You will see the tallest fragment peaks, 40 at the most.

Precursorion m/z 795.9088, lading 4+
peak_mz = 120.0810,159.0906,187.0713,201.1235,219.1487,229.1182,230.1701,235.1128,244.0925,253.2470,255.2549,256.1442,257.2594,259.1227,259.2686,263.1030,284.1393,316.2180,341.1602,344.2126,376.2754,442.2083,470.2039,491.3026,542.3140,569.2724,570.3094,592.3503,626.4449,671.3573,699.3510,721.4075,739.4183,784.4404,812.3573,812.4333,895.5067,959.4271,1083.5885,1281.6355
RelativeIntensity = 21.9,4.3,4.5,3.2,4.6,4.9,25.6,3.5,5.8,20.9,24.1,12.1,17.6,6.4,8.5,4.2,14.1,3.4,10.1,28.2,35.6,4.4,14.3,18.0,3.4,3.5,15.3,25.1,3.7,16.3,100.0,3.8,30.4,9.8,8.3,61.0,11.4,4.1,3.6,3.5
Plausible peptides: {"[TMT6plex]-NPEEIPWGEVGADFVVESTGVFTDK[TMT6plex]": 0.90}
Mass error: -0.2 ppm; Explained intensity: 82%; Bonds covered: 11 of 24; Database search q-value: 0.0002; Neutral mass: 3179.606 Da
Annotated peaks:
ion	m/z
imm. F	120.0810
imm. W	159.0906
int(GE)	187.0713
int(EV-CO)	201.1235
int(EV)	229.1182
whole tag	230.1701
int(GAD)	244.0925
int(PW-CO)	256.1442
int(DF)	263.1030
int(PW)	284.1393
a1	316.2180
int(PWG)	341.1602
b1	344.2126
y1	376.2754
int(PWGE)	470.2039
y2	491.3026
a3	542.3140
int(PWGEV)	569.2724
b3	570.3094
y3	592.3503
a4	671.3573
b4	699.3510
y4-H2O	721.4075
y4	739.4183
a5	784.4404
b5	812.4333
y6	895.5067
y8	1083.5885
b9	1281.6355

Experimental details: This sample is of Lathyrus oleraceus subsp. oleraceus origin. Conditions of this sample: material: seed protein isolate. Protease for the digest: trypsin. Source instrument: Q Exactive.